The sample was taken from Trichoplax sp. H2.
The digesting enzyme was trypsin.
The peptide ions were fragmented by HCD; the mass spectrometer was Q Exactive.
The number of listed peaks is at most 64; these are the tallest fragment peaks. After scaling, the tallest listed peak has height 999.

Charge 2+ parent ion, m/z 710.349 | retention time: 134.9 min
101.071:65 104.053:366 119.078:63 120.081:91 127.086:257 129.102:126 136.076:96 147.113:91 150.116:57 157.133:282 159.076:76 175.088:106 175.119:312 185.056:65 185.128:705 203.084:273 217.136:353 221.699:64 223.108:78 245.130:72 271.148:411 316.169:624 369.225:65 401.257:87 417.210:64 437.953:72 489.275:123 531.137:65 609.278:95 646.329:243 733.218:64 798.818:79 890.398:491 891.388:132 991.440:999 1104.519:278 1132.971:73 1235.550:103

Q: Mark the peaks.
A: y1 +R = 175.119, y4 +SVQ = 489.275, y8 = 890.398, y9 +T = 991.440, y10 +L = 1104.519, y11 +M = 1235.550, b2 +IA = 185.128, b3 +M = 316.169, y11-H2O^2+ = 609.278, a2 = 157.133, internal-TG = 159.076, internal-AM-CO = 175.088, internal-AM = 203.084, internal-ML-CO = 217.136, internal-ML = 245.130, imm(Q) = 101.071, imm(M) = 104.053

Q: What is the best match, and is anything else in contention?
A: IAMLTGNDDSVQR
Chance of being right: 99%
Runners-up: n/a

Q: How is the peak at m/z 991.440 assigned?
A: The peak at m/z 991.440 is y9: the last 9 residues (TGNDDSVQR), charge 1+.